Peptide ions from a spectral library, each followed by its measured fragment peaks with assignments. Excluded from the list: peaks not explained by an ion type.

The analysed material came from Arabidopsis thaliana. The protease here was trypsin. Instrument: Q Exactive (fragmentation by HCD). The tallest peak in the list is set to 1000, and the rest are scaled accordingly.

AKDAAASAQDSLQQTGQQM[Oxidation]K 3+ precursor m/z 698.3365
(147.113,248) [y1]
(159.076,178) [AS internal]
(200.103,180) [AQ internal]
(200.139,242) [b2]
(201.123,137) [SL internal]
(242.149,148) [LQ internal]
(244.093,149) [QD internal]
(258.108,150) [DAA internal]
(294.147,314) [y2]
(329.145,177) [DAAA internal]
(386.204,204) [b4]
(404.197,233) [y3-H2O]
(405.179,190) [y3-NH3]
(409.694,121) [y7-H2O 2+]
(422.206,170) [y3]
(457.241,316) [b5]
(465.214,149) [b10 2+]
(473.725,301) [y8-H2O 2+]
(474.221,173) [y8-NH3 2+]
(528.277,418) [b6]
(543.291,351) [y5-CH4SO]
(607.287,808) [y5]
(615.311,242) [b7]
(644.335,456) [y6-CH4SO]
(686.343,167) [b8]
(708.333,1000) [y6]
(772.389,178) [y7-CH4SO]
(814.400,202) [b9]
(818.381,180) [y7-H2O]
(819.367,578) [y7-NH3]
(836.393,447) [y7]
(900.448,171) [y8-CH4SO]
(929.423,334) [b10]
(946.448,135) [y8-H2O]
(947.428,476) [y18 2+]
(964.451,386) [y8]
(998.454,268) [b11-H2O]
(1016.464,416) [b11]
(1111.531,157) [b12-H2O]
(1129.549,225) [b12]
(1257.605,135) [b13]
Confidence: very high

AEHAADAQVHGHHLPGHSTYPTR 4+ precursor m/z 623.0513
(173.092,149) [a2]
(175.119,185) [y1]
(209.103,209) [HA internal]
(320.135,286) [b3-H2O]
(338.145,458) [b3]
(373.220,244) [y3]
(409.181,180) [b4]
(422.209,160) [y7-H2O 2+]
(431.213,329) [y7 2+]
(499.245,283) [y9-H2O 2+]
(508.252,1000) [y9 2+]
(536.284,210) [y4]
(573.031,468) [y21 4+]
(573.280,441) [y21 4+ isotope]
(612.781,160) [b12 2+]
(618.792,165) [precursor-NH3 4+]
(632.315,115) [y17 3+]
(633.321,132) [y11 2+]
(637.330,422) [y5]
(681.307,352) [b13 2+]
(693.336,110) [y12-NH3 2+]
(694.336,236) [y19 3+]
(718.019,334) [y20 3+]
(724.361,803) [y6]
(730.360,135) [y13 2+]
(737.849,211) [b14 2+]
(794.345,163) [b8]
(798.895,209) [y14 2+]
(861.426,141) [y7]
(893.411,124) [b9]
(918.437,118) [y8]
(1015.495,794) [y9]
Confidence: very high